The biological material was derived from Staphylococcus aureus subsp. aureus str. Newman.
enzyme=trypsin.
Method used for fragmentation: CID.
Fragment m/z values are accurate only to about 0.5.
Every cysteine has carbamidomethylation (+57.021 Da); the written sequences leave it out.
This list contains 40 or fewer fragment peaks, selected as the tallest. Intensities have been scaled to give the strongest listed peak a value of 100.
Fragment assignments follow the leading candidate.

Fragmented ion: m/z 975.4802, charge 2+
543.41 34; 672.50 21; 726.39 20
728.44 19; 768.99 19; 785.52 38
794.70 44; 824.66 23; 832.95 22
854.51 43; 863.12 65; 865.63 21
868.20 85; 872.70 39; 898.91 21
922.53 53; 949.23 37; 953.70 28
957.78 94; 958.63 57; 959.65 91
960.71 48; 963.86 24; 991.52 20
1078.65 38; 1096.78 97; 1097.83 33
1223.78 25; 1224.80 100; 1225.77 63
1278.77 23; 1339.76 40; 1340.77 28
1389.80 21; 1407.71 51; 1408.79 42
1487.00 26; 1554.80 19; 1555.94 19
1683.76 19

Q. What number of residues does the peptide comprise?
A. It has 17 residues.

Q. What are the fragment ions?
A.
m/z 543.41: y4
m/z 672.50: y5 +E
m/z 785.52: y6 +L
m/z 872.70: y7 +S
m/z 959.65: y8 +S
m/z 1096.78: y9 +H
m/z 1224.80: y11 +GA
m/z 1339.76: y12 +D
m/z 1487.00: y13 +F
m/z 794.70: y14++ +T
m/z 868.20: y15++ +F
m/z 726.39: b6
m/z 854.51: b8 +GA
m/z 991.52: b9 +H
m/z 1078.65: b10 +S
m/z 1278.77: b12 +SL
m/z 1407.71: b13 +E
m/z 1554.80: b14 +F
m/z 898.91: b16++ +QI
m/z 1389.80: b13-H2O
m/z 960.71: y8 M+1
m/z 1097.83: y9 M+1
m/z 1225.77: y11 M+1
m/z 1340.77: y12 M+1
m/z 1408.79: b13 M+1
m/z 1555.94: b14 M+1

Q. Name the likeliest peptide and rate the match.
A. TNFTFDGAHSSLEFQIK[Label:13C(6)15N(2)], probability 99%

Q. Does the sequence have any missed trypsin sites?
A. Zero.